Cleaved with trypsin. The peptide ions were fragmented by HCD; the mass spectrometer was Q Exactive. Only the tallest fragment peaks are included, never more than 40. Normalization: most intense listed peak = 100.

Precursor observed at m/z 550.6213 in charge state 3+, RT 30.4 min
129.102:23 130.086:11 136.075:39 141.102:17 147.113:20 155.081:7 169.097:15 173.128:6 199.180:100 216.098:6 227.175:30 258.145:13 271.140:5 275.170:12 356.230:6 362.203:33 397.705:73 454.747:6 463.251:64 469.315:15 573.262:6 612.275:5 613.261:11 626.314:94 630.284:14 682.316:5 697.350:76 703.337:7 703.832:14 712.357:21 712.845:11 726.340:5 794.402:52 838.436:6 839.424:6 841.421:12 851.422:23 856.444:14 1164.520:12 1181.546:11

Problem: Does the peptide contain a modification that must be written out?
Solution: Yes, it is modified: a diglycine remnant of ubiquitin on K3.

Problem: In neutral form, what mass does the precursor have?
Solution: Take the m/z, subtract 1.00728, multiply what remains by 3, and you get 1648.842 Da.

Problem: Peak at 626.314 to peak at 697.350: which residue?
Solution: Taking the difference yields 71.036, in agreement with alanine (A), residue mass 71.037.

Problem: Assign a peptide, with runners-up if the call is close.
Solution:
#1 LLK(gg)TDNGPAYTSQK: 99%

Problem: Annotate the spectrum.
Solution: 147.113 is y1; 275.170 is y2; 362.203 is y3; 463.251 is y4; 626.314 is y5; 697.350 is y6; 794.402 is y7; 397.705 is y7 2+; 851.422 is y8; 1181.546 is y11; 227.175 is b2; 469.315 is b3; 856.444 is b7; 129.102 is y1-H2O; 130.086 is y1-NH3; 258.145 is y2-NH3; 1164.520 is y11-NH3; 703.337 is y12-H2O 2+; 703.832 is y12-NH3 2+; 838.436 is b7-H2O; 839.424 is b7-NH3; 199.180 is a2; 141.102 is int. PA-CO; 155.081 is int. GP; 169.097 is int. PA; 216.098 is int. SQ; 356.230 is int. LK(gg); 573.262 is int. K(gg)TDN; 136.075 is imm(Y)

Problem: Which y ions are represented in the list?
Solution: y1, y2, y3, y4, y5, y6, y7, y8 and y11.